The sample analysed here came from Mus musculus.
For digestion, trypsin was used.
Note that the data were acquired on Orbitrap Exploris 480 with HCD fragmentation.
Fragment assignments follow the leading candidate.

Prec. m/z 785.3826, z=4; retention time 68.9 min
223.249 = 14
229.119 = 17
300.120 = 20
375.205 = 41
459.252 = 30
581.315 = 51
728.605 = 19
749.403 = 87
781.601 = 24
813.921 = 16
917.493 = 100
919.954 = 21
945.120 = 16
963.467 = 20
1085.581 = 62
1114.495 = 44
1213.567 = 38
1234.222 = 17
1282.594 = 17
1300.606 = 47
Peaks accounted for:
y5	581.315
y7	749.403
y7++	375.205
y9	917.493
y9++	459.252
y11	1085.581
y18++	813.921
y20++	919.954
y21++	963.467
b2	229.119
b10	1114.495
b11	1213.567
b12	1300.606
b12-H2O	1282.594
int(SPD)	300.120
Likeliest peptide: VEEDEVRDAAVSPDLGAGGDAPAPAPAPAHTR
ID confidence: 90%
Chemical formula: C132H208N40O49
Precursor mass error: -0.0 ppm
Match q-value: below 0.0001
Protein: Diacylglycerol O-acyltransferase 1 (Dgat1, Q9Z2A7)
Taxon: Mus musculus
Residues the ladder does not order: V1-E2, E3-A10, P13-D14, L15-A21, P22-A23, P24-A25, P26-A27, P28-R32